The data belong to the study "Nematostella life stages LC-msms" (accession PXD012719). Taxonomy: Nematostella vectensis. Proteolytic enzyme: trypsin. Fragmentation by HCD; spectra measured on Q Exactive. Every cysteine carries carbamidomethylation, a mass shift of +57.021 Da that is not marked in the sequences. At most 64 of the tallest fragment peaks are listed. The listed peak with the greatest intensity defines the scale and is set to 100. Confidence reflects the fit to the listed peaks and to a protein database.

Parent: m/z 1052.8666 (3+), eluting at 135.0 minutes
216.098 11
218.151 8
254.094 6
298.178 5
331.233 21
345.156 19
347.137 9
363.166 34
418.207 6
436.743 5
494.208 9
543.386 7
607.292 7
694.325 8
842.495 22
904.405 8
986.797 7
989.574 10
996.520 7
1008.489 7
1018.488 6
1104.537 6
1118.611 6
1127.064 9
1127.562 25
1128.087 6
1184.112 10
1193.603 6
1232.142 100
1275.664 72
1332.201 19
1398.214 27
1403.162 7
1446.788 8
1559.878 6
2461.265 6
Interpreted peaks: 218.15 is y2, 331.23 is y3, 543.39 is y5, 842.50 is y8, 989.57 is y9, 1118.61 is y10, 1446.79 is y13, 1559.88 is y14, 1127.06 is y20^2+, 1232.14 is y22^2+, 1275.66 is y23^2+, 1332.20 is y24^2+, 363.17 is b3, 494.21 is b4, 607.29 is b5, 694.33 is b6, 345.16 is b3-H2O, 216.10 is internal-SQ, 298.18 is internal-LSP, 347.14 is internal-SQM
Peptide candidates: {"FSQMLSPIFDQTSDIAKEEFPSDLVLAK": "probable"}
Mods: none; Chemical formula: C143H222N32O46S; Error: +1.4 ppm; Explained intensity: 73%; Source protein: Thioredoxin domain-containing protein (NEMVEDRAFT_v1g237233, A7SG87); Species: Nematostella vectensis; Neutral mass: 3155.578 Da; Residues the ladder does not order: F1-Q3, P7-I8, F9-D14, A16-E18, P21-D23, L24-V25, A27-K28